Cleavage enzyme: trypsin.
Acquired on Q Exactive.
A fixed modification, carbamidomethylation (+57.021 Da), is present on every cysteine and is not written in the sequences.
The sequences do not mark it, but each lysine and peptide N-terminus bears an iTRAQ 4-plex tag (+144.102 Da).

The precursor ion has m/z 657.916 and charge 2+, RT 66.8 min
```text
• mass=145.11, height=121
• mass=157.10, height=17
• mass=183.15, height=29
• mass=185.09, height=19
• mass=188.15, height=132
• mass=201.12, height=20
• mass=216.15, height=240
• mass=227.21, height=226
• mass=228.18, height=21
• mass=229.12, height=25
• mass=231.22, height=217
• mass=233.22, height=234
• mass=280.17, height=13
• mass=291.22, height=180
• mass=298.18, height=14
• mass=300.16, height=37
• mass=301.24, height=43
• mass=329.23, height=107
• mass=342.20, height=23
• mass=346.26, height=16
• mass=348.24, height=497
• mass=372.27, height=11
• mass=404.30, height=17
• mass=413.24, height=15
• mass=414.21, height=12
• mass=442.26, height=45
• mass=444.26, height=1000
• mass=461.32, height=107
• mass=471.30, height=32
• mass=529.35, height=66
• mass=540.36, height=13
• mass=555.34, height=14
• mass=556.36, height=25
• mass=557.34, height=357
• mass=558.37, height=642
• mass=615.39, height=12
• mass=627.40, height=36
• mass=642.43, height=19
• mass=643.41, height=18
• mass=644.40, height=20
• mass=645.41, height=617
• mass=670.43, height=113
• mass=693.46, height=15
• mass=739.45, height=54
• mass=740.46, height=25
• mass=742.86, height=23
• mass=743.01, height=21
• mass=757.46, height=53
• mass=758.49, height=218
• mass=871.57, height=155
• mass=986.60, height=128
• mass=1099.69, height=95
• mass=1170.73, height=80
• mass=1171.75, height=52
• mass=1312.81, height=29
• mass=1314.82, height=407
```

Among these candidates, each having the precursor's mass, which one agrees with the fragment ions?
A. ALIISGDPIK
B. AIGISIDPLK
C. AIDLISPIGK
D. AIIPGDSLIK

C

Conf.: 99%
Peak labels:
  444.26 b3
  558.37 y4
  645.41 y5
  348.24 y2
  1314.82 precursor
  557.34 b4
  216.15 b1
  758.49 y6
  291.22 y1
  871.57 y7
  188.15 a1
  986.60 y8
  145.11 tag ion
  670.43 b5
  329.23 b2
  461.32 y3
  1099.69 y9
  529.35 a4
  739.45 b6-H2O
  757.46 b6
  301.24 a2
  627.40 y5-H2O
  229.12 int ID
  342.20 int IDL
  201.12 int IS
  185.09 int SP
  642.43 a5
  157.10 int SP-CO
  298.18 int ISP
  540.36 y4-H2O
  280.17 int ISP-H2O